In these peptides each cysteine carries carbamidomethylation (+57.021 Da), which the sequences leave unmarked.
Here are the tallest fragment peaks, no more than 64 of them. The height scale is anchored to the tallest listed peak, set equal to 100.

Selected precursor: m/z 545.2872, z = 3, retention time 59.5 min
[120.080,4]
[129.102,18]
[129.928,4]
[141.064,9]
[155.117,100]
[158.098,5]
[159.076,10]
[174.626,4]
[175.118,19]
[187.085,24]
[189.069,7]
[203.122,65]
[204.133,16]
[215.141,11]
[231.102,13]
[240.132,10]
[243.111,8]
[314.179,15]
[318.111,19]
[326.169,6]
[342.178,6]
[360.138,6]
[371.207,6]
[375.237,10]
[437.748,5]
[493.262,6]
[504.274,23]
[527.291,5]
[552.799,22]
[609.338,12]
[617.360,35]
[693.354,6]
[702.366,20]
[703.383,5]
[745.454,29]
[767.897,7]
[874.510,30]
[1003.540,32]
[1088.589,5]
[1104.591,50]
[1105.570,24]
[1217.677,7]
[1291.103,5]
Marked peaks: y1 175.118, y3 375.237, y4 504.274, y5 617.360, y6 745.454, y7 874.510, y7^2 437.748, y8 1003.540, y9 1104.591, y9^2 552.799, y10 1217.677, y10^2 609.338, y12^2 702.366, y13^2 767.897, y8-18^2 493.262, y12-18^2 693.354, a2 203.122, internal MG 189.069, internal MGE 318.111, internal TEE 360.138
Possible identities:
* VMGEITEEKLETVR - very high, 99%
Modifications: none | Formula: C69H120N18O25S | Theoretical neutral mass: 1632.8393 Da | Protein's organism: Streptococcus pneumoniae | Order not shown by the fragments: G3-E4, T12-V13

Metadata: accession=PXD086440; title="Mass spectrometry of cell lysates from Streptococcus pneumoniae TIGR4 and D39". The study covers Streptococcus pneumoniae TIGR4 and Streptococcus pneumoniae D39. Digestion enzyme: trypsin. These spectra were measured on Q Exactive HF.